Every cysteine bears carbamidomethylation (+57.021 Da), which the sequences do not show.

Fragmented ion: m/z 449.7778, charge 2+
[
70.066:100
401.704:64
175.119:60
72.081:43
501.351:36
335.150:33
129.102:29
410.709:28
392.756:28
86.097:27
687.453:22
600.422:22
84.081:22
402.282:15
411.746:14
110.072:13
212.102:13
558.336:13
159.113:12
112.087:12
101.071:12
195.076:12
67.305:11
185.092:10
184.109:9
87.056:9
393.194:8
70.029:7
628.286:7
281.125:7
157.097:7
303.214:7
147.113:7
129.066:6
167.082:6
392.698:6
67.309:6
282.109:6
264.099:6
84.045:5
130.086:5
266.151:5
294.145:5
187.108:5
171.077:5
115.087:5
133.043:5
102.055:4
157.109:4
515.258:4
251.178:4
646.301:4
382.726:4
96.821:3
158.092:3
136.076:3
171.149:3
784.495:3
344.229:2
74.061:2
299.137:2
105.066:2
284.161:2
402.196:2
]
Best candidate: NPSVVVKR
Probability: 99%
Modified residues: none
Calculated mass: 897.5396 Da
Matched intensity: 58%
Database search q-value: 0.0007
Organism: Homo sapiens
Residues whose order the peaks leave open: none
Fragment matches:
[
70.066:100 (imm(P))
401.704:64 (n/a)
175.119:60 (y1)
72.081:43 (imm(V))
501.351:36 (y4)
335.150:33 (n/a)
129.102:29 (n/a)
410.709:28 (n/a)
392.756:28 (y7++)
86.097:27 (n/a)
687.453:22 (y6)
600.422:22 (y5)
84.081:22 (imm(K-NH3))
402.282:15 (y3)
411.746:14 (n/a)
110.072:13 (n/a)
212.102:13 (b2)
558.336:13 (n/a)
159.113:12 (internal SV-CO)
112.087:12 (imm(R-NH3))
101.071:12 (n/a)
195.076:12 (b2-NH3)
67.305:11 (n/a)
185.092:10 (internal PS)
184.109:9 (a2)
87.056:9 (a1)
393.194:8 (n/a)
70.029:7 (n/a)
628.286:7 (n/a)
281.125:7 (b3-H2O)
157.097:7 (internal PS-CO)
303.214:7 (y2)
147.113:7 (n/a)
129.066:6 (n/a)
167.082:6 (internal PS-H2O)
392.698:6 (n/a)
67.309:6 (n/a)
282.109:6 (b3-NH3)
264.099:6 (n/a)
84.045:5 (n/a)
130.086:5 (n/a)
266.151:5 (internal PSV-H2O)
294.145:5 (n/a)
187.108:5 (internal SV)
171.077:5 (n/a)
115.087:5 (n/a)
133.043:5 (n/a)
102.055:4 (n/a)
157.109:4 (y1-H2O)
515.258:4 (n/a)
251.178:4 (y4++)
646.301:4 (n/a)
382.726:4 (n/a)
96.821:3 (n/a)
158.092:3 (y1-NH3)
136.076:3 (n/a)
171.149:3 (n/a)
784.495:3 (y7)
344.229:2 (y6++)
74.061:2 (n/a)
299.137:2 (b3)
105.066:2 (n/a)
284.161:2 (internal PSV)
402.196:2 (n/a)
]

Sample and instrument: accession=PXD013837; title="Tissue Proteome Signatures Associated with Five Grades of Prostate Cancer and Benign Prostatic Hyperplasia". Species sampled: Homo sapiens. Radical prostatectomy tissue in RNAlater, lysed in 6 M urea/DTT, reduced, alkylated, trypsin digested, HLB SPE desalted; nanoLC C18 reversed phase, Orbitrap positive-mode data-dependent HCD, label-free. Sample conditions: material: prostate tissue; clinical group: benign prostatic hyperplasia. Peptides were generated by digestion with trypsin. Mass spectrometer: Q Exactive. Fragmentation method: HCD.